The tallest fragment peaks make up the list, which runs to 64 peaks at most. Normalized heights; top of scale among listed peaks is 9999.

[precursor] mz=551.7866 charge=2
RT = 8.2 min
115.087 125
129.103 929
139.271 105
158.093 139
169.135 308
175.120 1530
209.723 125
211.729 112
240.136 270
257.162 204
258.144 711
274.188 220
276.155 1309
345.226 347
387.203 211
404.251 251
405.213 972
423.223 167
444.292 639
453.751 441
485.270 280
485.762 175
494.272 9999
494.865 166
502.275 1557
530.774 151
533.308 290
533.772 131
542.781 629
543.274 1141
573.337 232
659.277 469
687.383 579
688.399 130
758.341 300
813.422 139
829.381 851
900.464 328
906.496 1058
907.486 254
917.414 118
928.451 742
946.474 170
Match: DGSRNEVAVR - 99%
Calculated mass: 1101.5527 Da | Precursor mass error: +5.4 ppm | Matched intensity: 64% | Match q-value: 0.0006 | Order not shown by the fragments: G2-R4
Peak identities: 158.093 (y1-NH3); 175.120 (y1); 257.162 (y2-NH3); 274.188 (y2); 345.226 (y3); 444.292 (y4); 485.270 (y9-H2O++); 485.762 (y9-NH3++); 494.272 (y9++); 542.781 (parent-H2O++); 543.274 (parent-NH3++); 573.337 (y5); 659.277 (b6); 687.383 (y6); 758.341 (b7); 829.381 (b8); 928.451 (b9)

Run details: The analysed material came from Desulfofundulus sp. TPOSR. Recorded for this sample: strain: TPOSR (DSM 110707); genome: GCF_011393055.1; material: cells; treatment: lactate (20 mM) as electron donor; time: mid-exponential phase. For digestion, trypsin was used. MS instrument: Orbitrap Exploris 480 | fragmentation: HCD.